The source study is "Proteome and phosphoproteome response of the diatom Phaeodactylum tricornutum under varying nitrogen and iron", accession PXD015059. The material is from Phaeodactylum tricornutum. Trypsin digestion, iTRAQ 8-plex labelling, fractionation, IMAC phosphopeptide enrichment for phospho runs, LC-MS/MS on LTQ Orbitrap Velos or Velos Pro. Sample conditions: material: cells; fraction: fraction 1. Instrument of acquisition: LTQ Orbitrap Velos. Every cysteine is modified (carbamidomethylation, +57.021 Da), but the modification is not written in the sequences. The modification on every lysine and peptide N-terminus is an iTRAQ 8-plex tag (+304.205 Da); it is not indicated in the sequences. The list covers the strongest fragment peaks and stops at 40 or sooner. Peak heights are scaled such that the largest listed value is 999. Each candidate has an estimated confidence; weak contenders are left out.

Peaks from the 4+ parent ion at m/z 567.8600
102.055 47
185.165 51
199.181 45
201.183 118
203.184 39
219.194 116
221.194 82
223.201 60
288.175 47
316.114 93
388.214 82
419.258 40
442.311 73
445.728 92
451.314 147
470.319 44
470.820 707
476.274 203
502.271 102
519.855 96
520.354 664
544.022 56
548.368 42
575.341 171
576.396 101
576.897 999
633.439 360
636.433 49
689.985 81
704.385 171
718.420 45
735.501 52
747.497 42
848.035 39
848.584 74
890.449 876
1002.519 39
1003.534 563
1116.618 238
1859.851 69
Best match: NGVEADLILVGKK (near certain, 99%)
Chemical formula: C81[13C]21H178N25[15N]3O28
Monoisotopic mass: 2267.3981 Da
Error: +5.6 ppm
Share of listed intensity explained: 78%
Bonds covered: 12 of 12
Protein match: ATP synthase gamma chain, chloroplastic (ATPC, Q41075)
Position in protein: 166-178
Species: Phaeodactylum tricornutum
Fragment ions:
102.055 47 immonium E
185.165 51 unknown
199.181 45 unknown
201.183 118 unknown
203.184 39 unknown
219.194 116 unknown
221.194 82 unknown
223.201 60 unknown
288.175 47 unknown
316.114 93 int EAD
388.214 82 unknown
419.258 40 b1+
442.311 73 y2++
445.728 92 unknown
451.314 147 y1+
470.319 44 unknown
470.820 707 y3++
476.274 203 b2+
502.271 102 unknown
519.855 96 unknown
520.354 664 y4++
544.022 56 unknown
548.368 42 unknown
575.341 171 b3+
576.396 101 unknown
576.897 999 y5++
633.439 360 y6++
636.433 49 unknown
689.985 81 y7++
704.385 171 b4+
718.420 45 unknown
735.501 52 unknown
747.497 42 y8++
848.035 39 unknown
848.584 74 unknown
890.449 876 b6+
1002.519 39 unknown
1003.534 563 b7+
1116.618 238 b8+
1859.851 69 unknown